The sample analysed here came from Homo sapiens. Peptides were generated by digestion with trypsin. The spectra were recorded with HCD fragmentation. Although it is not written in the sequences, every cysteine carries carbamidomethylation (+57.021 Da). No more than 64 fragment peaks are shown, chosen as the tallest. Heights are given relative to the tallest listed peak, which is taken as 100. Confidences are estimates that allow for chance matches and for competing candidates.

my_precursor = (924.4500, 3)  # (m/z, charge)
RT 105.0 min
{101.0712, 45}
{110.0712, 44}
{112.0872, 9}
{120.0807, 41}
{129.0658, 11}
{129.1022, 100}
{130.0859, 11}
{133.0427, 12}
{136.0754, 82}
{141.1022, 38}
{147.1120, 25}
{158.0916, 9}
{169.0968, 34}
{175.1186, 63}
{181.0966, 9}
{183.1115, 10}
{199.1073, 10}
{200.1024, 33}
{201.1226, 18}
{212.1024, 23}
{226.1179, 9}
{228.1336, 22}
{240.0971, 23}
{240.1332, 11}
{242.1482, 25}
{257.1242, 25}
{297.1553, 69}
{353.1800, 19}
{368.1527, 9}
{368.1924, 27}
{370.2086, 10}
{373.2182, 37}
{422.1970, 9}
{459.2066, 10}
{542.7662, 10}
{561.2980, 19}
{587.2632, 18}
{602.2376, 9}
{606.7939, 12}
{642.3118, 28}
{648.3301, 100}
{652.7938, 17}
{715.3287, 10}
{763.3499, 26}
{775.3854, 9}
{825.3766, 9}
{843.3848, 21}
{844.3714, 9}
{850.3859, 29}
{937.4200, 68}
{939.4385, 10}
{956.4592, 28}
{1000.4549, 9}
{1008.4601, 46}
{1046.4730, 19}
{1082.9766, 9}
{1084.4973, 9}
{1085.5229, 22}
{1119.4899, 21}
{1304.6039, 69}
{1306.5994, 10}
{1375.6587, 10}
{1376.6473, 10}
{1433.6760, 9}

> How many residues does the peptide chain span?
Its length is 26 residues.

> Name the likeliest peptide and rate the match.
ISEEQQQLQQALAPAQASSN[Deamidated]SSTPTR (0.99)

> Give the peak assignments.
101.07 imm. Q | 112.09 imm. R-NH3 | 158.09 y_1-NH3 | 175.12 y_1 | 183.11 b_2-H2O | 201.12 b_2 | 240.13 internal APA | 297.16 internal PAQ | 368.19 internal APAQ | 370.21 internal QQL | 373.22 y_3 | 459.21 b_4 | 561.30 y_5 | 587.26 b_5 | 648.33 y_6 | 715.33 b_6 | 763.35 y_7 | 825.38 b_7-H2O | 843.38 b_7 | 850.39 y_8 | 937.42 y_9 | 939.44 b_8-NH3 | 956.46 b_8 | 1008.46 y_10 | 1119.49 y_11-NH3 | 1304.60 y_13 | 1375.66 y_14

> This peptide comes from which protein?
Golgin subfamily A member 4 (GOLGA4, Q13439), residues 9 to 34.

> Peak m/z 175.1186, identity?
m/z 175.1186, ion y_1, the last residue (R), charge 1+.